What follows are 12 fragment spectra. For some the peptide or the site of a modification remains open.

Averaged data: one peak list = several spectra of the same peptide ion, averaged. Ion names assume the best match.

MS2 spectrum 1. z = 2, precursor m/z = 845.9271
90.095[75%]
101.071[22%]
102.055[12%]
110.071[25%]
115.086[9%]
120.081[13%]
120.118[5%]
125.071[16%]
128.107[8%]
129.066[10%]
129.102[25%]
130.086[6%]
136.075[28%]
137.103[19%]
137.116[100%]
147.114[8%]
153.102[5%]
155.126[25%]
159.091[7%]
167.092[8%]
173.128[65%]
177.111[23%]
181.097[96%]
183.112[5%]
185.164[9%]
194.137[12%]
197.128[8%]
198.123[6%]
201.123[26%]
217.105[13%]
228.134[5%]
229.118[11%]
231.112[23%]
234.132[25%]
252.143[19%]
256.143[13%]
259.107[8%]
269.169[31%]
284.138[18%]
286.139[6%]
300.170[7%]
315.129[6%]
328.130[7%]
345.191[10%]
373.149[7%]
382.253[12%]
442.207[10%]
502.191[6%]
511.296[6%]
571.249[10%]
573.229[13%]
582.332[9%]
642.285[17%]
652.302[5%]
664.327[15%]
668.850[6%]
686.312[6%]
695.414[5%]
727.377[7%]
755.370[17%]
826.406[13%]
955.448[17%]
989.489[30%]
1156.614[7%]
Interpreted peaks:
147.114  y1 +K
201.123  b2 +TV
129.102  y1-18
130.086  y1-17
183.112  b2-18
173.128  a2
102.055  immonium E
120.081  immonium F
Top candidate: TVPM(+57.02)FNE(+57.02)ALAELNK
Confidence in the match: 30%
Competing matches: TVPM(+57.02)FNEALAE(+57.02)LNK (25%)
Same sequence; the site is what is uncertain.

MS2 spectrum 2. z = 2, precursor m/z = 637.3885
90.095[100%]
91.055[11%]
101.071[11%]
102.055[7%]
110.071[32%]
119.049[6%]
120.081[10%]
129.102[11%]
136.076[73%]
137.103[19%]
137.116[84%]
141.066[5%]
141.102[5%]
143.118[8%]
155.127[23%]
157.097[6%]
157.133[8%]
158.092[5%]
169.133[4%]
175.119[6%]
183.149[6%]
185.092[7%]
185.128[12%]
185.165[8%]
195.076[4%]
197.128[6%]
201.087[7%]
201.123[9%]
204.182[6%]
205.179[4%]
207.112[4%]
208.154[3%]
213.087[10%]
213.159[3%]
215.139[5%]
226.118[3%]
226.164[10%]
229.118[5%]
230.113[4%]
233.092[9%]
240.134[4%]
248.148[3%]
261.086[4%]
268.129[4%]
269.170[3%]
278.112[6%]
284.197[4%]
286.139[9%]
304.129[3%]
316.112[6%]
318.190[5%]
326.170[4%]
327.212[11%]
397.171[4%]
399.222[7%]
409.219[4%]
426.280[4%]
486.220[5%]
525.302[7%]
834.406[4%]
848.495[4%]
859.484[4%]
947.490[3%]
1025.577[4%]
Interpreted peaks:
155.127  y1 +K(+8.01)
226.164  y2 +A
327.212  y3 +T
426.280  y4 +V
848.495  b8
137.116  y1-18
208.154  y2-18
102.055  immonium E
Top candidate: K(+8.01)IAEDLGLVTAK(+8.01)
Confidence in the match: 90%
Competing matches: none
Bond coverage: 4 of 11 | Species: Escherichia coli

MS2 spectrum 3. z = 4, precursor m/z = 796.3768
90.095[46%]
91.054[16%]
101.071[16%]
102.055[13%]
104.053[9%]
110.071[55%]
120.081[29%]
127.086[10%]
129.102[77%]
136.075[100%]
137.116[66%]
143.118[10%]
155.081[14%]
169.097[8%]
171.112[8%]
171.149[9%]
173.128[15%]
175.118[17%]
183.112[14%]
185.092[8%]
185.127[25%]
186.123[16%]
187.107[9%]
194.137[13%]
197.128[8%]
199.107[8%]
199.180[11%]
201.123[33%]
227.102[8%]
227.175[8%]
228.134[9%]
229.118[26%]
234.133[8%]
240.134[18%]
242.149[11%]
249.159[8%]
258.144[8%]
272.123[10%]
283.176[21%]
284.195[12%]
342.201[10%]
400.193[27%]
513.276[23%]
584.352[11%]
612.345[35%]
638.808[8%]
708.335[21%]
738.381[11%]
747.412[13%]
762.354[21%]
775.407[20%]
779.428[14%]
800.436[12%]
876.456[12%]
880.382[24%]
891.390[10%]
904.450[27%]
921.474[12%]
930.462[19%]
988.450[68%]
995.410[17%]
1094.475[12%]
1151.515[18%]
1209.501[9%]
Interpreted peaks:
185.127  y1 +R(+10.01)
708.335  y5
880.382  y7 +GD
995.410  y8 +D
1094.475  y9 +V
1209.501  y10 +D
229.118  b2 +LD
342.201  b3 +L
201.123  a2
272.123  VDG internal
101.071  immonium Q
104.053  immonium M
110.071  immonium H
120.081  immonium F
136.075  immonium Y
Top candidate: LDLYGK(+8.01)VDGLHYFSDNKDVDGDQTYMR(+10.01)
Confidence in the match: 90%
Competing matches: none
Bond coverage: 8 of 26 | Species: Escherichia coli

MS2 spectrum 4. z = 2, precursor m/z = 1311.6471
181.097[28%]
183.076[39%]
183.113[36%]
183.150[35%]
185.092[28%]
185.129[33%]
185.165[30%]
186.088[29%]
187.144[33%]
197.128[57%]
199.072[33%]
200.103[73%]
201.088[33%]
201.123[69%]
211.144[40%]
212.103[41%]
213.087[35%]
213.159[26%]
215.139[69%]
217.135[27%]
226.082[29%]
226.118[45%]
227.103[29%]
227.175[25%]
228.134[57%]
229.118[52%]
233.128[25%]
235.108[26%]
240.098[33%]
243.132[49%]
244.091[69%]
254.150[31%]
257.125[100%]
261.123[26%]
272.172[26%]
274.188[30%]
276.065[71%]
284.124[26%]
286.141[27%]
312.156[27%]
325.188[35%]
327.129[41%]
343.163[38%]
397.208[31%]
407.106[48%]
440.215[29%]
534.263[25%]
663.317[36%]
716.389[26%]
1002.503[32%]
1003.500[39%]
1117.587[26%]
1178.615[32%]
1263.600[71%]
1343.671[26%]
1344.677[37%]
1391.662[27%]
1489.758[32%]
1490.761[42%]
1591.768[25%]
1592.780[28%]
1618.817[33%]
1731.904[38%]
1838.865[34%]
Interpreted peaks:
716.389  y6
1489.758  y13
286.141  y2-18
1490.761  y13 iso1
Top candidate: FVDTDQWLQSQLNMTVAEIVER
Confidence in the match: 60%
Competing matches: none

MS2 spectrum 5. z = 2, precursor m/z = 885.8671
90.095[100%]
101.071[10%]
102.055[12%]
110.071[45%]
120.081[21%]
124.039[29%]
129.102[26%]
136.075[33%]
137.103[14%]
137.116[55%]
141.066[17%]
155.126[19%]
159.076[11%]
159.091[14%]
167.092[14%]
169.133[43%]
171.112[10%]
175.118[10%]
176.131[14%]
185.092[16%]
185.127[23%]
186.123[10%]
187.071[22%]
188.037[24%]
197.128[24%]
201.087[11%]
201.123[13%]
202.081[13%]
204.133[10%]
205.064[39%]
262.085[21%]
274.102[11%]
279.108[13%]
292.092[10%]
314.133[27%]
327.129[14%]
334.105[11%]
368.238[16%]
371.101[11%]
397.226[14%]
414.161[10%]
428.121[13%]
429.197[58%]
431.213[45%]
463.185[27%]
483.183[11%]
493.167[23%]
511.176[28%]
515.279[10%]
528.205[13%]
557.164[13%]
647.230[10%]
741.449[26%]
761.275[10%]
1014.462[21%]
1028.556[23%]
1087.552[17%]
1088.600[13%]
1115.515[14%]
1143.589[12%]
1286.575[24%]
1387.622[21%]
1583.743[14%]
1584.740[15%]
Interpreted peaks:
205.064  b2 +G(+15.99)M
262.085  b3 +G
102.055  immonium E
Top candidate: G(+15.99)MGESNPVTGNTC(+15.99)DNVK(+15.99)
Confidence in the match: 60%
Competing matches: none

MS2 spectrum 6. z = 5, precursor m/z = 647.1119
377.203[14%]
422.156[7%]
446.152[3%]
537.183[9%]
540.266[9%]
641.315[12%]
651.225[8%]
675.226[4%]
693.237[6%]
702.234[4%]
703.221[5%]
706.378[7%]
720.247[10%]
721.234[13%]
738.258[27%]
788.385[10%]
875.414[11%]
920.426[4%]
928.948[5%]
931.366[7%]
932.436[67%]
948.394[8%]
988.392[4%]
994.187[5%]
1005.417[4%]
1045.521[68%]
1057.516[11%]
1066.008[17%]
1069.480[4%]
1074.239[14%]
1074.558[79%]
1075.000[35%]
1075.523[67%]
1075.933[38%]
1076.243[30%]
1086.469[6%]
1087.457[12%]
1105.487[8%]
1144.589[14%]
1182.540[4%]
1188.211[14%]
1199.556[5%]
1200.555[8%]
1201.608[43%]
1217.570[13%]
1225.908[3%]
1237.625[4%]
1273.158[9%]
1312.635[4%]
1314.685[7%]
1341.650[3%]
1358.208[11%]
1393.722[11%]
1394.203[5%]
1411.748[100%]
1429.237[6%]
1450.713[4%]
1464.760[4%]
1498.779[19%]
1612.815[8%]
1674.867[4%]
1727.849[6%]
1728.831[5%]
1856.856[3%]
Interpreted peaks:
377.203  y3 +TEK
540.266  y4 +Y
641.315  y5 +T
788.385  y6 +F
875.414  y7 +S
932.436  y8 +G
1045.521  y9 +I
1144.589  y10 +V
1201.608  y11 +G
1314.685  y12 +L
1411.748  y13 +P
706.378  y13^2+
1498.779  y14 +S
1612.815  y15 +N
1727.849  y16 +D
928.948  y17^2+ +E
1075.000  y19^2+ +YE
422.156  YEE internal
446.152  EDNS internal
537.183  YEED internal
1728.831  y16 iso1
Top candidate: M(+15.99)GGFNLKYRYEEDNSPLGVIGSFTYTEK
Confidence in the match: 99%
Competing matches: none
Bond coverage: 16 of 27 | Species: Escherichia coli

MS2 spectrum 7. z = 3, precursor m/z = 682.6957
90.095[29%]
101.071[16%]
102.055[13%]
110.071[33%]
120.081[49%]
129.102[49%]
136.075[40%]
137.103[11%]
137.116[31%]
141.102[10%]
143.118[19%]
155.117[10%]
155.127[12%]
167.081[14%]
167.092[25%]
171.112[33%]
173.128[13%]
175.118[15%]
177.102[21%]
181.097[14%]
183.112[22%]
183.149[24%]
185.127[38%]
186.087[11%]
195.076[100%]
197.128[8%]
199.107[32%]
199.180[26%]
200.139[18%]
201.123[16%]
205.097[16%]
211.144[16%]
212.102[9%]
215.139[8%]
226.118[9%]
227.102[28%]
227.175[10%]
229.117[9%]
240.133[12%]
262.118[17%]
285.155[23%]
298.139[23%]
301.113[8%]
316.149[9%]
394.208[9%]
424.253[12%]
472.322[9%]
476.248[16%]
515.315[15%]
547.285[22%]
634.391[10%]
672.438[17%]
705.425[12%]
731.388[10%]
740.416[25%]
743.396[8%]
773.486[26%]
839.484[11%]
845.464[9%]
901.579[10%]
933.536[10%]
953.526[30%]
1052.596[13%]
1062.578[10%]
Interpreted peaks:
171.112  b2 +VA
285.155  b3 +N
143.118  a2
101.071  immonium Q
136.075  immonium Y
Top candidate: VANLGSLGDQVNVK(+57.02)AGYAR(+57.02)
Confidence in the match: 45%
Competing matches: ALIVHEINSGEFEYLRR (15%); VANLGSLGD(+57.02)QVNVKAGYAR(+57.02) (10%)

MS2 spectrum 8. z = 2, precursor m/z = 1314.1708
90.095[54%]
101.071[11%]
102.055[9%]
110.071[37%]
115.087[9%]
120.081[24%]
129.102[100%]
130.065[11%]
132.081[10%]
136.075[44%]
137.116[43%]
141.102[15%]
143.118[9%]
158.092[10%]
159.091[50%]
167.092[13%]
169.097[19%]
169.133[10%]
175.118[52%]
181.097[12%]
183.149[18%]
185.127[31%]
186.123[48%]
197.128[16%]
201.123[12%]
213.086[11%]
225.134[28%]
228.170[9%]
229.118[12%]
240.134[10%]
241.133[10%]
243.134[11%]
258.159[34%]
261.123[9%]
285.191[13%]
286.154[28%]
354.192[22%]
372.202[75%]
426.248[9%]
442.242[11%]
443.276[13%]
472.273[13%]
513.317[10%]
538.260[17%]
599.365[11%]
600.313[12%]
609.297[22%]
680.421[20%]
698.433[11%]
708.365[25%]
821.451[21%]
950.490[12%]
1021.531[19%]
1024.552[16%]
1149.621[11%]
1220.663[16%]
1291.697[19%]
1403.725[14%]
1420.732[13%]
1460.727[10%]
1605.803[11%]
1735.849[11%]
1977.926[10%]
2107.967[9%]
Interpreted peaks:
175.118  y1 +R
538.260  y4 +SFE
609.297  y5 +A
708.365  y6 +V
821.451  y7 +I
950.490  y8 +E
1021.531  y9 +A
1149.621  y10 +K
1220.663  y11 +A
1291.697  y12 +A
1420.732  y13 +E
1605.803  y15 +NA
286.154  b2 +WV
158.092  y1-17
1403.725  y13-17
258.159  a2
102.055  immonium E
120.081  immonium F
159.091  immonium W
Top candidate: WVK(+8.01)VEGWENAEAAKAEIVASFER
Confidence in the match: 99%
Competing matches: none
Bond coverage: 13 of 22 | Species: Escherichia coli

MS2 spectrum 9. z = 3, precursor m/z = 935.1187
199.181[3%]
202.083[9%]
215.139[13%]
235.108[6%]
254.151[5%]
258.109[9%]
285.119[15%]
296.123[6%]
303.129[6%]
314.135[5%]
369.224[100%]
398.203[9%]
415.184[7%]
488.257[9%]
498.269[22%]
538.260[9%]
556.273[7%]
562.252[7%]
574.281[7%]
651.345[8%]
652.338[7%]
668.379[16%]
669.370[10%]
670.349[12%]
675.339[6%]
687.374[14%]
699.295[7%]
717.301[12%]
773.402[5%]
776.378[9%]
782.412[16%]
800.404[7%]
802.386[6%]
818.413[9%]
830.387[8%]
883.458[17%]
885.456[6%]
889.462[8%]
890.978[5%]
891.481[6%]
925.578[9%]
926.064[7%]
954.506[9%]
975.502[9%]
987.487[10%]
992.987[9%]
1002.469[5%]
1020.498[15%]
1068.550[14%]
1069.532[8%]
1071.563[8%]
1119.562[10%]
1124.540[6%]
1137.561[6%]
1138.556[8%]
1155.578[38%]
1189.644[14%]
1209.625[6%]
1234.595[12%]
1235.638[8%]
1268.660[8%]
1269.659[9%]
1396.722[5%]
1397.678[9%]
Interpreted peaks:
369.224  y3 +PPR
498.269  y4 +E
668.379  y6 +GI
782.412  y7 +N
883.458  y8 +T
954.506  y9 +A
1068.550  y10 +N
1155.578  y11 +S
1268.660  y12 +I
1397.678  y13 +Q(+0.98)
202.083  b2 +NS
303.129  b3 +T
574.281  b6 +LSA
687.374  b7 +L
818.413  b8 +M
1002.469  b10 +PS
651.345  y6-17
1137.561  y11-18
1138.556  y11-17
285.119  b3-18
398.203  b4-18
556.273  b6-18
669.370  b7-18
670.349  b7-17
800.404  b8-18
215.139  TL internal
296.123  PSE-18 internal
314.135  PSE internal
415.184  PSET internal
1269.659  y12 iso1
Top candidate: NSTLSALMPSETSSQ(+0.98)ISNATNGIEPPR
Confidence in the match: 99%
Competing matches: none
Bond coverage: 16 of 26 | Species: Escherichia coli

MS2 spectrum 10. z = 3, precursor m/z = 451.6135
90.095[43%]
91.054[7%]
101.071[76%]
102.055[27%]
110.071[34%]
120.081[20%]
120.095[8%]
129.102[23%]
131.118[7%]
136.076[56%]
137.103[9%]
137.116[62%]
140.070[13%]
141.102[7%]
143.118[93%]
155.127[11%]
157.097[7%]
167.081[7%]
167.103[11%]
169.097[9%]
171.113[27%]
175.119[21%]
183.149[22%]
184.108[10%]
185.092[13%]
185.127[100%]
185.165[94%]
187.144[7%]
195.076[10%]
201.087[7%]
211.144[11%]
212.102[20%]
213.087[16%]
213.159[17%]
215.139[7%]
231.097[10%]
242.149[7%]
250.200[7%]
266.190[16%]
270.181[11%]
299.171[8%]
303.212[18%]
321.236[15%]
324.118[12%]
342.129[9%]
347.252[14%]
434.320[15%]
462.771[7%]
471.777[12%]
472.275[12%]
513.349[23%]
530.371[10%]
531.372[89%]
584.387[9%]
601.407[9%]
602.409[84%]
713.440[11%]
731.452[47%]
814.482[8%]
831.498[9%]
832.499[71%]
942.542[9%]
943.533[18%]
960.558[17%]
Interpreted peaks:
175.119  y1 +R
213.159  b2 +(+14.02)-VV
270.181  b3 +G
185.165  a2
101.071  immonium Q
Top candidate: (+14.02)-VVGLQTE(+14.02)APLK(+14.02)R
Confidence in the match: 90%
Competing matches: none
Bond coverage: 3 of 11

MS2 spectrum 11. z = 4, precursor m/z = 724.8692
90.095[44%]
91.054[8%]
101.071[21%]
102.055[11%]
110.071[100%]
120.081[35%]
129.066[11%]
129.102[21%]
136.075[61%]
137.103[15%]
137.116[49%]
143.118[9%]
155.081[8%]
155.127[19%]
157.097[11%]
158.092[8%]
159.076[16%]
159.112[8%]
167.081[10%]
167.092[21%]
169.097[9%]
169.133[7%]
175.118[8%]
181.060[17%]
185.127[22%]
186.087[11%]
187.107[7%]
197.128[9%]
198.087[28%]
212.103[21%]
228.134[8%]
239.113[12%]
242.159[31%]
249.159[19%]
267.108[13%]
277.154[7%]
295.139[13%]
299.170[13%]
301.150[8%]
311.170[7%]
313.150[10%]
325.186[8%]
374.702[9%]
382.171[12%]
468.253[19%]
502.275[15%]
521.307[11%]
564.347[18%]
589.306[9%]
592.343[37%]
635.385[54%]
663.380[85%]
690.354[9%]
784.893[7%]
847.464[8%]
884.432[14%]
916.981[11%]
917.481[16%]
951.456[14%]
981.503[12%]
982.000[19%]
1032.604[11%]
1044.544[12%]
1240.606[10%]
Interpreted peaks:
301.150  b2 +SR(+57.02)
917.481  b26^3+
129.102  y1-18
239.113  y4-17^2+
311.170  b6-18^2+
101.071  immonium Q
110.071  immonium H
136.075  immonium Y
Top candidate: SR(+57.02)APVAAPSQSVATGAVNE(+57.02)IH(+57.02)TSPYSK
Confidence in the match: 40%
Competing matches: SR(+57.02)APVAAPSQSVATGAVNEIH(+57.02)TSPYSK(+57.02) (15%); RPDYIKEFWNVVNWDEAAARFAAK (5%)

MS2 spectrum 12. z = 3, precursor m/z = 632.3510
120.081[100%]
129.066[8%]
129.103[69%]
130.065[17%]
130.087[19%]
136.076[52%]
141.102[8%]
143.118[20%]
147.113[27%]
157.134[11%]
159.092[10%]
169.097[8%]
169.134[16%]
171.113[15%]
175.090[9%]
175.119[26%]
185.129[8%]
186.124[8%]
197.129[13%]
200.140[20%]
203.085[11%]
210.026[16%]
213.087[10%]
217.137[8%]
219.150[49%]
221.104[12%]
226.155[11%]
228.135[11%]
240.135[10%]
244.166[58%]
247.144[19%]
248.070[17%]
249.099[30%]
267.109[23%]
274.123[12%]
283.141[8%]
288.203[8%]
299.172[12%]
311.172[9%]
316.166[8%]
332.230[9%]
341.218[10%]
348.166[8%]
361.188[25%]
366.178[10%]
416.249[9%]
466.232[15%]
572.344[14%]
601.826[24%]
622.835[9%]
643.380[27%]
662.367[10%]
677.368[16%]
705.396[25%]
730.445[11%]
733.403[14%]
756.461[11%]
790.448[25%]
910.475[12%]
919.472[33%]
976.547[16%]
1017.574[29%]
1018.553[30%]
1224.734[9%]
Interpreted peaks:
147.113  y1 +K
244.166  y2 +P
416.249  y4 +TA
572.344  y6 +GV
643.380  y7 +A
756.461  y8 +I
267.109  b2 +EH
366.178  b3 +V
662.367  b12^2+
129.103  y1-18
130.087  y1-17
226.155  y2-18
249.099  b2-18
348.166  b3-18
228.135  AGV internal
341.218  IAGV internal
136.076  immonium Y
Top candidate: EHVTKPVVGY(+28.99)IAGVTAPK
Confidence in the match: 90%
Competing matches: none
Bond coverage: 8 of 17 | Species: Escherichia coli

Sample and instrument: Sample species: Escherichia coli. The data were collected using HCD fragmentation.